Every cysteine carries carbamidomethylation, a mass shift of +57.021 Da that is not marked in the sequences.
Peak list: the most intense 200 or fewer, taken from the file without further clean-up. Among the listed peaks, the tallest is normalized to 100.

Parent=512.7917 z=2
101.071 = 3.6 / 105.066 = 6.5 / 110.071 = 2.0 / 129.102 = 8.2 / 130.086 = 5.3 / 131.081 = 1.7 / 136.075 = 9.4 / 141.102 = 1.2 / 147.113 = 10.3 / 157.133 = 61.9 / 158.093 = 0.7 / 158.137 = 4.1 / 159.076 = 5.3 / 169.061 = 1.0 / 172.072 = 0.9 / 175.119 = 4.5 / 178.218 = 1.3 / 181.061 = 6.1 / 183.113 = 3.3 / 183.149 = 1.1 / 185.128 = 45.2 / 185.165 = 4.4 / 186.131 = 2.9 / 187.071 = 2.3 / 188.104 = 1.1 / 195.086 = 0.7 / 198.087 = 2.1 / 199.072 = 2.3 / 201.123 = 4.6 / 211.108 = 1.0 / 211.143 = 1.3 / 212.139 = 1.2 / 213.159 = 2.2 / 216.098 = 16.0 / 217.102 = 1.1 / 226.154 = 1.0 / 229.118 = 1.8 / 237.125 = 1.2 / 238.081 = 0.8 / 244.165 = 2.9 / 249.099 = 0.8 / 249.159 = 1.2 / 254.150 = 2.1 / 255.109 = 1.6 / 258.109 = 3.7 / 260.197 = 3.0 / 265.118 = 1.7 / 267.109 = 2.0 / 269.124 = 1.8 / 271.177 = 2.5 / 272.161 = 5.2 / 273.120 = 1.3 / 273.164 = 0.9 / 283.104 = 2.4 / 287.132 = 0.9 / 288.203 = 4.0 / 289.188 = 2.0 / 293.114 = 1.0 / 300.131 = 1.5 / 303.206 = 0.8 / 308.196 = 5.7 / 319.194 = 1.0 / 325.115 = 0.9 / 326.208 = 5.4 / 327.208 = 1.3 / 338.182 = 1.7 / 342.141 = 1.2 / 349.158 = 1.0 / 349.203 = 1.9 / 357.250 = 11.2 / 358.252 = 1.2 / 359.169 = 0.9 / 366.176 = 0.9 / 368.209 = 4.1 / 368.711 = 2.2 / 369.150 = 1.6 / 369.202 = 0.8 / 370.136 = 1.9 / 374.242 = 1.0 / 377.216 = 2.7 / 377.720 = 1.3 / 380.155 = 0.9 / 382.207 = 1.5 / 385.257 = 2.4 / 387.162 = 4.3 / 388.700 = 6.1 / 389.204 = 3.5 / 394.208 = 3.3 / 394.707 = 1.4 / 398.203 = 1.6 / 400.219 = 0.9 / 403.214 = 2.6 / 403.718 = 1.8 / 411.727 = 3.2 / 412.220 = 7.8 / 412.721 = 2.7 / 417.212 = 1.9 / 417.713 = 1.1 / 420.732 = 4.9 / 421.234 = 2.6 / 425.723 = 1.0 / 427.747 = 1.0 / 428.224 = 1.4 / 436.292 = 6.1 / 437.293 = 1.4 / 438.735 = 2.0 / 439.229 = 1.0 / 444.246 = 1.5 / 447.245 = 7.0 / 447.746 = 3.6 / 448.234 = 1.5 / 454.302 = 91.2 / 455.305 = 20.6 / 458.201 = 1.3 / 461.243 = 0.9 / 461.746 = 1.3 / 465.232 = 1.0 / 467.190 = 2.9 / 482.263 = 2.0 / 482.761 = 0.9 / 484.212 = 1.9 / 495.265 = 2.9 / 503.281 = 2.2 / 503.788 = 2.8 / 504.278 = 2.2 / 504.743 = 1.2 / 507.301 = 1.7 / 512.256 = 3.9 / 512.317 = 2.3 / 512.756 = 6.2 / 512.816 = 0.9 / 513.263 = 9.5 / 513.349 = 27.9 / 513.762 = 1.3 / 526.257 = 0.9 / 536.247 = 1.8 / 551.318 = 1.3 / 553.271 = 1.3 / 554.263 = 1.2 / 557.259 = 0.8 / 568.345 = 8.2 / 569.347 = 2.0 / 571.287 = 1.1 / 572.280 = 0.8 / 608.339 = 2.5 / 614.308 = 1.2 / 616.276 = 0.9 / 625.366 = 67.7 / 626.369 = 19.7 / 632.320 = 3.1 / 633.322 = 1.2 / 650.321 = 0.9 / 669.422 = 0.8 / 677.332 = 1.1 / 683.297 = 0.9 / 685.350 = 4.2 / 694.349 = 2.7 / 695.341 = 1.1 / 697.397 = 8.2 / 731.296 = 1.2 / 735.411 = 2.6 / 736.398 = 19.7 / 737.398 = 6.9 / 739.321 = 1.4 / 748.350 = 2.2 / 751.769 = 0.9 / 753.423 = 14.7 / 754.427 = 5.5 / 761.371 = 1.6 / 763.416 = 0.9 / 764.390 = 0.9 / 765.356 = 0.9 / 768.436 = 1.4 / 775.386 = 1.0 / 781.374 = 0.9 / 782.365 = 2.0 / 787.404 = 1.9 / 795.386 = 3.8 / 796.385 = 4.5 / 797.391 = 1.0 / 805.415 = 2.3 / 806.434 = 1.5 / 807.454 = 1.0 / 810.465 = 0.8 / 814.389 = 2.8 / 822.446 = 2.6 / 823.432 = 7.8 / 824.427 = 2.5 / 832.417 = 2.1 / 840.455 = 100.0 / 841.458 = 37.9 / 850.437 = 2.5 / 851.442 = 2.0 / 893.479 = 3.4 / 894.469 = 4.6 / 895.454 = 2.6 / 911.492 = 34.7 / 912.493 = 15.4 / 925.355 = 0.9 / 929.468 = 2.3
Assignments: 101.071 (imm. Q) | 129.102 (y(1)-18) | 130.086 (y(1)-17) | 131.081 (internal AS-28) | 147.113 (y(1)) | 157.133 (a(2)) | 158.137 (a(2) isotope) | 159.076 (internal AS) | 172.072 (internal GN) | 183.149 (internal PL-28) | 185.128 (b(2)) | 186.131 (b(2) isotope) | 188.104 (internal SQ-28) | 198.087 (internal SQ-18) | 211.143 (internal PL) | 216.098 (internal SQ) | 217.102 (internal SQ isotope) | 244.165 (a(3)) | 254.150 (b(3)-18) | 255.109 (internal SQG-18) | 260.197 (y(2)) | 269.124 (internal GNP) | 272.161 (b(3)) | 273.120 (internal SQG) | 273.164 (b(3) isotope) | 287.132 (internal ASQ) | 300.131 (internal QGN) | 308.196 (internal PPL) | 357.250 (y(3)) | 358.252 (y(3) isotope) | 366.176 (internal GNPP) | 377.216 (y(7)^2+) | 377.720 (y(7)^2+ isotope) | 382.207 (b(4)-18) | 387.162 (internal SQGN) | 400.219 (b(4)) | 411.727 (y(8)-18^2+) | 412.220 (y(8)-17^2+) | 412.721 (y(8)-17^2+ isotope) | 420.732 (y(8)^2+) | 421.234 (y(8)^2+ isotope) | 436.292 (y(4)-18) | 437.293 (y(4)-18 isotope) | 439.229 (b(5)-18) | 447.245 (y(9)-18^2+) | 447.746 (y(9)-18^2+ isotope) | 454.302 (y(4)) | 455.305 (y(4) isotope) | 503.788 (precursor-18^2+) | 504.278 (precursor-17^2+) | 551.318 (y(5)-17) | 553.271 (b(6)-18) | 568.345 (y(5)) | 569.347 (y(5) isotope) | 571.287 (b(6)) | 608.339 (y(6)-17) | 625.366 (y(6)) | 626.369 (y(6) isotope) | 650.321 (b(7)-18) | 736.398 (y(7)-17) | 737.398 (y(7)-17 isotope) | 753.423 (y(7)) | 754.427 (y(7) isotope) | 822.446 (y(8)-18) | 823.432 (y(8)-17) | 840.455 (y(8)) | 841.458 (y(8) isotope) | 893.479 (y(9)-18) | 894.469 (y(9)-17) | 911.492 (y(9)) | 912.493 (y(9) isotope)
Top candidate: LASQGNPPLK (prob. 99%)
Precursor mass error: -2.4 ppm
Matched intensity: 71%
Protein: Peroxisomal bifunctional enzyme (EHHADH, Q08426)
Residues: 701-710
Protein's organism: Homo sapiens
Neutral mass: 1023.569 Da
Order not fixed by the main ion series: none

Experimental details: Taxonomy: Homo sapiens. Conditions of this sample: material: retinal pigment epithelium, organelle-enriched fraction; clinical group: early AMD (Minnesota Grading System stage 2). Peptides were produced with trypsin as the protease. MS/MS acquired on Orbitrap Fusion Lumos.